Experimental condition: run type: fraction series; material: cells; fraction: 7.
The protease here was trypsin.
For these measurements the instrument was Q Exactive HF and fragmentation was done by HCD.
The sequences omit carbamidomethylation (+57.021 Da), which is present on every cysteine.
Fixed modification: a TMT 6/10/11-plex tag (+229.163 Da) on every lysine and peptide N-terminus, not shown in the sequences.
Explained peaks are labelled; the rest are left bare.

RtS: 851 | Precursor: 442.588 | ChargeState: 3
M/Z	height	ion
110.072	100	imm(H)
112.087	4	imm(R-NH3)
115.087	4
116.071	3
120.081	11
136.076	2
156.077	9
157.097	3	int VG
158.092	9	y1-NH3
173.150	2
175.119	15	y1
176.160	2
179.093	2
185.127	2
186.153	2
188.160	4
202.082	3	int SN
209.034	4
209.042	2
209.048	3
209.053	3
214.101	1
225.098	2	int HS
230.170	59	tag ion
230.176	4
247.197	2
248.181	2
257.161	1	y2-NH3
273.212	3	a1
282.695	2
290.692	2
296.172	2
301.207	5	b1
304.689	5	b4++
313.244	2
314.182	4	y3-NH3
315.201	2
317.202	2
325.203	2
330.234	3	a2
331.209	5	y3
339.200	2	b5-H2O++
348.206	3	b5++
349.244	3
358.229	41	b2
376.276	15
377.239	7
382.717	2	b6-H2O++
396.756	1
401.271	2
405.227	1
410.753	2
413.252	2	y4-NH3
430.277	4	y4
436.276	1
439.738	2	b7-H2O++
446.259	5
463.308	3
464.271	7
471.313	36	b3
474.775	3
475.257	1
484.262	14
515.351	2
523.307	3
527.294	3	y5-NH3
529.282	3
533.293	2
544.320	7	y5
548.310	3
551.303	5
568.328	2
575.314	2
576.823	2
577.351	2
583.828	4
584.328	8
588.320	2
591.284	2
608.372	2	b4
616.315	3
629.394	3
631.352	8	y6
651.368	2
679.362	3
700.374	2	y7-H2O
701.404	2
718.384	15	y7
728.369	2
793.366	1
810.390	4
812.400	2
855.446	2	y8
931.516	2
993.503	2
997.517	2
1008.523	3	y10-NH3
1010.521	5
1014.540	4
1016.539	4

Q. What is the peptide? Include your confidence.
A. AGIHSSNVGVR
Est. probability: 99%